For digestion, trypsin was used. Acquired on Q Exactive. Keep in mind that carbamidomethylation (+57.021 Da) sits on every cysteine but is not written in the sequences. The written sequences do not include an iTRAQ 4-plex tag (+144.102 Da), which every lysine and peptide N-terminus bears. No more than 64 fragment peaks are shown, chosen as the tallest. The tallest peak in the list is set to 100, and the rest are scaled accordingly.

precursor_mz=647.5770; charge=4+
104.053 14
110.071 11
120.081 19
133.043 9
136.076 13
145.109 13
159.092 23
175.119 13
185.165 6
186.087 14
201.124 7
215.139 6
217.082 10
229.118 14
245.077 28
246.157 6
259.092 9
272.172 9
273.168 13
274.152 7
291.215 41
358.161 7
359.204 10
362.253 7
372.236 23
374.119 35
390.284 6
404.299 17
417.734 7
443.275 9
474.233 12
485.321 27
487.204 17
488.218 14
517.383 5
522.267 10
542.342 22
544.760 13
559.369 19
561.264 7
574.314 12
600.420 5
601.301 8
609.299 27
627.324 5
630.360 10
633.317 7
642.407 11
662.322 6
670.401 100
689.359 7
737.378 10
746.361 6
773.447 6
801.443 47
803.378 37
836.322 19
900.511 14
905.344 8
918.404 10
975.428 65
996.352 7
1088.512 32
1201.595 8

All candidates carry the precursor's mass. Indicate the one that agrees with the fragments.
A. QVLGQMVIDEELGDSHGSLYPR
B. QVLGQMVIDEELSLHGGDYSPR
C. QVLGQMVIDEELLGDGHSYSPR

It's C: QVLGQMVIDEELLGDGHSYSPR. Matched fragment ions of the b and y series: 13 for A, 15 for B and 21 for C.

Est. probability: 99%
Annotated peaks: b5 = 670.401, y9 = 975.428, b6 = 801.443, y7 = 803.378, internal DEE = 374.119, y10 = 1088.512, internal DE = 245.077, b3 = 485.321, y5 = 609.299, b2 = 372.236, b4 = 542.342, internal IDEE = 487.204, internal GQ = 186.087, imm M = 104.053, b7 = 900.511, y9^2 = 488.218, internal ID = 229.118, cleaved tag = 145.109, y10^2 = 544.760, b1 = 273.168, imm Y = 136.076, y1 = 175.119, a5 = 642.407, imm H = 110.071, internal DE-CO = 217.082, y8 = 918.404, y3 = 359.204, y4 = 522.267, internal EE = 259.092, y2 = 272.172, y11 = 1201.595, y11^2 = 601.301, internal IDE = 358.161, internal ID-CO = 201.124, a6 = 773.447, y6 = 746.361